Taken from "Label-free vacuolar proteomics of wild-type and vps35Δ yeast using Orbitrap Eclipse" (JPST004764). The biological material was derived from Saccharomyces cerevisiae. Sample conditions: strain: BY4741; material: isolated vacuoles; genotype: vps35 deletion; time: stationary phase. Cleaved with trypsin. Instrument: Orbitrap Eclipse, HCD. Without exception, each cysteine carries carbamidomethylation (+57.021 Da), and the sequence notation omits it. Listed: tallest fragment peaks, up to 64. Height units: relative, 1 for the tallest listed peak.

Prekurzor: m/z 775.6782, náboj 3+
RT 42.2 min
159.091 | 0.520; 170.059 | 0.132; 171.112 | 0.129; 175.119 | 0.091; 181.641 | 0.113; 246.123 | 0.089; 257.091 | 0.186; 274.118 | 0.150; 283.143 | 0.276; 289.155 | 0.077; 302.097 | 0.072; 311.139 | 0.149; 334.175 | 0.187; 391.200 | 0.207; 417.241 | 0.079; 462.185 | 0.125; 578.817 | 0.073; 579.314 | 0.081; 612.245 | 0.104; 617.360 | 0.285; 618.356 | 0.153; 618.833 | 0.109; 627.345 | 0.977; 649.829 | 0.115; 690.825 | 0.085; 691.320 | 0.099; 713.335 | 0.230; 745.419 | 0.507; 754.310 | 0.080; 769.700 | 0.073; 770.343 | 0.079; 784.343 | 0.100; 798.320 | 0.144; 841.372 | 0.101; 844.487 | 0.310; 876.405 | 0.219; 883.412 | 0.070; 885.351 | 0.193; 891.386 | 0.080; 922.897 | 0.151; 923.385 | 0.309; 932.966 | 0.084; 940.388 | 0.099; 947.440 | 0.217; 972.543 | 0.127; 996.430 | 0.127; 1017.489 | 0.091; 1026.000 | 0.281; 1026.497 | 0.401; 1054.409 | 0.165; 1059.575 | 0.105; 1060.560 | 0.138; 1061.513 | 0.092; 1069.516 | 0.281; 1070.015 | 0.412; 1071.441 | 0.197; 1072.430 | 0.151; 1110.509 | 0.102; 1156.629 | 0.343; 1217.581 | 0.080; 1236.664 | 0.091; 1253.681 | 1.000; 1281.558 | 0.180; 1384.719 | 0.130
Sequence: VAYFYDADVGNYAYGAGHPM(ox)K (0.99)
Modified residues: oxidation on M20
Calculated monoisotopic mass: 2324.0208 Da
Error: -3.5 ppm
Bond coverage: 11 of 20
Protein: Histone deacetylase RPD3 (RPD3, P32561)
Location: 21-41
Taxon: Saccharomyces cerevisiae
Neutral mass: 2324.013 Da
Order not fixed by the main ion series: V1-A2, D6-D8, G10-N11, G15-H18, P19-K21
Fragment ions: 713.34 (y7) | 876.41 (y8) | 947.44 (y9) | 391.20 (y3) | 334.18 (b3) | 1281.56 (y12) | 922.90 (y17 2+) | 171.11 (b2) | 996.43 (y18 2+) | 1110.51 (y10) | 841.37 (y16 2+) | 690.83 (y13 2+)